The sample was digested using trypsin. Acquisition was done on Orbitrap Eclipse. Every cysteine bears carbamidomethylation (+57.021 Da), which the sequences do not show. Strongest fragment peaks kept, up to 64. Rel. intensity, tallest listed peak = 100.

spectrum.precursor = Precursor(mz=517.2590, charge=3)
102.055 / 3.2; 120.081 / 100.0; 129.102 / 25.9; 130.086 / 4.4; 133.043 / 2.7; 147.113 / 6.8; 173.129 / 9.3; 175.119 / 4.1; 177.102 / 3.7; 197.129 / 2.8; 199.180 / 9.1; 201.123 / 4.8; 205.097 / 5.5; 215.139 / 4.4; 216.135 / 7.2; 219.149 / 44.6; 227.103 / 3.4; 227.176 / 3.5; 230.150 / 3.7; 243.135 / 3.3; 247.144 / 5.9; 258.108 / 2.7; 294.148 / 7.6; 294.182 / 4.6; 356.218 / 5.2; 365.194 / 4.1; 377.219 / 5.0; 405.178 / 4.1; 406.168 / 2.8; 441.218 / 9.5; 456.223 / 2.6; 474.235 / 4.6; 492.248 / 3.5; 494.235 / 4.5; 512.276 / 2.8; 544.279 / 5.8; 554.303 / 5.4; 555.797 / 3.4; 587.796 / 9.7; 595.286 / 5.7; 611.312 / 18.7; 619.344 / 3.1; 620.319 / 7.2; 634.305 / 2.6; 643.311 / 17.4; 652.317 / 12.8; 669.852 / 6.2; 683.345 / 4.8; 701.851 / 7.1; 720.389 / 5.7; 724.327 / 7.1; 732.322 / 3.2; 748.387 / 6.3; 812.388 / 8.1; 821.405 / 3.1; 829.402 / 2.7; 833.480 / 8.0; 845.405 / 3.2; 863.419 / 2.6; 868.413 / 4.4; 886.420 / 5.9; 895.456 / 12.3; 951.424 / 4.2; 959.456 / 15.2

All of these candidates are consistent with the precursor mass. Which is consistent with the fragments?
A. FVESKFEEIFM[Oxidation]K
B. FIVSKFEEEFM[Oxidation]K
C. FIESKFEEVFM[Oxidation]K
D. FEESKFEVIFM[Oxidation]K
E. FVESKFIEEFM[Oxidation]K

Candidate A. Series b and y, matched ions: 12 for A, 4 for B, 4 for C, 6 for D and 10 for E.

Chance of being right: 99%
Explained peaks: 120.081 [imm. F]; 219.149 [a2]; 129.102 [y1-H2O]; 643.311 [y10-H2O++]; 959.456 [y7]; 652.317 [y10++]; 895.456 [y7-CH4SO]; 587.796 [y9++]; 441.218 [y3]; 812.388 [y6]; 294.148 [y2]; 216.135 [int. SK]; 620.319 [y10-CH4SO++]; 701.851 [y11++]; 147.113 [y1]; 748.387 [y6-CH4SO]; 669.852 [y11-CH4SO++]; 247.144 [b2]; 544.279 [y8++]; 554.303 [y4]; 377.219 [y3-CH4SO]; 683.345 [y5]; 130.086 [y1-NH3]; 215.139 [int. EI-CO]; 230.150 [y2-CH4SO]; 492.248 [int. ESKF]; 555.797 [y9-CH4SO++]; 243.135 [int. EI]; 102.055 [imm. E]; 619.344 [y5-CH4SO]; 512.276 [y8-CH4SO++]